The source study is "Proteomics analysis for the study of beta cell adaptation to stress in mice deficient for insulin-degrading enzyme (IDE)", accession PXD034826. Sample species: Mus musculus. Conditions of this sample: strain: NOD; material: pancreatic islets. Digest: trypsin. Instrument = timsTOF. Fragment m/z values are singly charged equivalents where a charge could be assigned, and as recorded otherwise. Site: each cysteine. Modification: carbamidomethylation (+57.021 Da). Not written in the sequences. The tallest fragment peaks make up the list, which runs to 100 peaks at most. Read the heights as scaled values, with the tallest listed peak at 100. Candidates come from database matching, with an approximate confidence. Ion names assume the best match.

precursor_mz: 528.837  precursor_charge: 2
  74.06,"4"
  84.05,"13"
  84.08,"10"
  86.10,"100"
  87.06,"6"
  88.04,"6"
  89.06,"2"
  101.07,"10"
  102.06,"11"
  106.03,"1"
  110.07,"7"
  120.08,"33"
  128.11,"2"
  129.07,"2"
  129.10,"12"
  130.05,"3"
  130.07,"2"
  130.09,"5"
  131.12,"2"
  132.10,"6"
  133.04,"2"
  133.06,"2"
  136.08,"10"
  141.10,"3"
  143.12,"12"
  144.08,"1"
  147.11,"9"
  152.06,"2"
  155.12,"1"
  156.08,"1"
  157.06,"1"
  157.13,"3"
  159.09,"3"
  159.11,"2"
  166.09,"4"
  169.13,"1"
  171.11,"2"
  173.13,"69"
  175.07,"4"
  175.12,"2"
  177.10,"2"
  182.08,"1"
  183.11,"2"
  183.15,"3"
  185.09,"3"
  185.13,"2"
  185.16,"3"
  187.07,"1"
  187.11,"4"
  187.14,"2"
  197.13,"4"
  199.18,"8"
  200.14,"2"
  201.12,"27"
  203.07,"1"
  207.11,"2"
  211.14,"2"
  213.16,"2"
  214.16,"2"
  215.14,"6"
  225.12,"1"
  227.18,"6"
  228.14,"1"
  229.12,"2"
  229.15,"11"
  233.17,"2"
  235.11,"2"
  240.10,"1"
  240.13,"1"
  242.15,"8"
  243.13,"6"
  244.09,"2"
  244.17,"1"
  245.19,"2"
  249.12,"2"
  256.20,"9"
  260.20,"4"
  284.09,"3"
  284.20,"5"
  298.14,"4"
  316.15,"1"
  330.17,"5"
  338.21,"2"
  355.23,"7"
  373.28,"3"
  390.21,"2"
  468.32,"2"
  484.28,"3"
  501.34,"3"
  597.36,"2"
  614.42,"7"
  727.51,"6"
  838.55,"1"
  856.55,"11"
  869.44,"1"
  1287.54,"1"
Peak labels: 84.05: E-18 immonium; 84.08: K-17 immonium; 86.10: L/I immonium; 101.07: Q immonium; 102.06: E immonium; 129.10: y1-18; 130.09: y1-17; 147.11: y1; 173.13: a2; 183.11: b2-18; 199.18: internal IL-28; 201.12: b2; 214.16: internal LQ-28; 215.14: internal LE-28; 225.12: internal LE-18; 227.18: internal IL; 242.15: internal LQ; 243.13: internal LE; 260.20: y2; 330.17: b3; 355.23: internal ILQ; 373.28: y3; 468.32: internal ILQI; 501.34: y4; 614.42: y5; 727.51: y6; 838.55: y7-18; 856.55: y7
Leading candidate: SLEILQIIK
ID confidence: secure
Modified residues: none
Molecular formula: C49H89N11O14
Matched intensity: 61%
Protein match: Signal recognition particle subunit SRP68 (Srp68, Q8BMA6)
Species: Mus musculus
Termini: one end was not made by the enzyme